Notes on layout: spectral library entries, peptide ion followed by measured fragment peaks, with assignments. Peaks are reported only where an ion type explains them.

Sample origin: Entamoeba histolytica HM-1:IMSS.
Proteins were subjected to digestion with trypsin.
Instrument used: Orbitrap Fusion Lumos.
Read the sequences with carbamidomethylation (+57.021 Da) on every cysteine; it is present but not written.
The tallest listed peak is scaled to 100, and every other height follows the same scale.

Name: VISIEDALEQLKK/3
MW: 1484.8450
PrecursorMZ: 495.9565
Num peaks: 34
173.128 100 internal-IS-CO
183.113 2 internal-IS-H2O
185.165 79 a2
201.124 34 internal-IS
213.160 18 b2
215.140 5 internal-IE-CO
242.186 4 internal-LK
243.135 5 internal-IE
245.077 3 internal-ED
275.208 10 y2
282.182 3 b3-H2O
298.103 3 internal-EDA-H2O
316.114 3 internal-EDA
330.166 3 internal-SIE
371.192 3 internal-LEQ
388.293 4 y3
415.262 2 y7^2
429.200 4 internal-IEDA
445.193 4 internal-SIED
516.352 6 y4
528.291 13 y9-H2O^2
537.297 10 y9^2
593.840 5 y10^2
594.339 7 y10^2 isotope
637.352 17 y11^2
645.394 16 y5
693.894 6 y12^2
758.477 13 y6
829.515 14 y7
944.540 27 y8
1055.572 7 y9-H2O
1073.582 47 y9
1186.669 3 y10
1273.697 3 y11
Certainty: very strong, 99%

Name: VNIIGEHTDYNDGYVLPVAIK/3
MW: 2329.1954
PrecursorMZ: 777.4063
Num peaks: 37
169.133 7 internal-PV-CO
186.124 8 a2
197.092 17 b2-NH3
197.128 10 internal-PV
200.139 11 internal-NI-CO
214.119 100 b2
228.134 6 internal-NI
230.077 3 internal-ND
260.197 11 y2
268.165 29 internal-PVA
310.212 3 internal-VLP
324.130 6 internal-GEH
327.203 25 b3
331.234 18 y3
381.250 20 internal-LPVA
430.302 4 y4
527.355 73 y5
640.439 40 y6
739.507 41 y7
852.935 4 y15^2
902.571 9 y8
937.459 4 y17-NH3^2
945.965 4 y17^2
951.492 4 a9
959.591 15 y9
979.482 6 b9
994.002 3 y18-NH3^2
1002.507 7 y18^2
1059.048 4 y19^2
1074.623 7 y10
1142.546 5 b10
1188.663 4 y11
1256.593 3 b11
1411.614 5 b13-NH3
1428.637 15 b13
1466.748 4 y13
1591.711 6 b14
Certainty: very strong, 99%

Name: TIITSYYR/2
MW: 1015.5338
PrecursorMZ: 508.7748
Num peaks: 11
136.076 30 immonium Y
158.092 4 y1-NH3
175.119 20 y1
187.144 100 a2
197.129 9 b2-H2O
215.139 37 b2
345.167 6 y5^2
401.707 5 y6^2
588.271 10 y4
689.325 45 y5
802.407 77 y6
Certainty: strong, 95%

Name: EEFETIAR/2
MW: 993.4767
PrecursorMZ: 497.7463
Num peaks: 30
112.087 1 immonium R-NH3
120.081 100 immonium F
158.092 3 y1-NH3
175.119 18 y1
187.144 2 internal-TI-CO
215.139 1 internal-TI
229.130 7 y2-NH3
231.098 29 a2
241.082 15 b2-H2O
246.156 25 y2
249.123 12 internal-EF-CO
259.093 17 b2
259.108 2 internal-EF-H2O
277.118 14 internal-EF
359.240 16 y3
359.698 6 y6-H2O^2
368.703 2 y6^2
378.165 4 a3
388.150 7 b3-H2O
442.276 2 y4-H2O
443.262 2 y4-NH3
460.288 64 y4
571.319 20 y5-H2O
589.330 45 y5
618.243 1 b5-H2O
718.390 4 y6-H2O
719.375 1 y6-NH3
736.398 61 y6
847.431 3 y7-H2O
865.440 6 y7
Certainty: very strong, 99%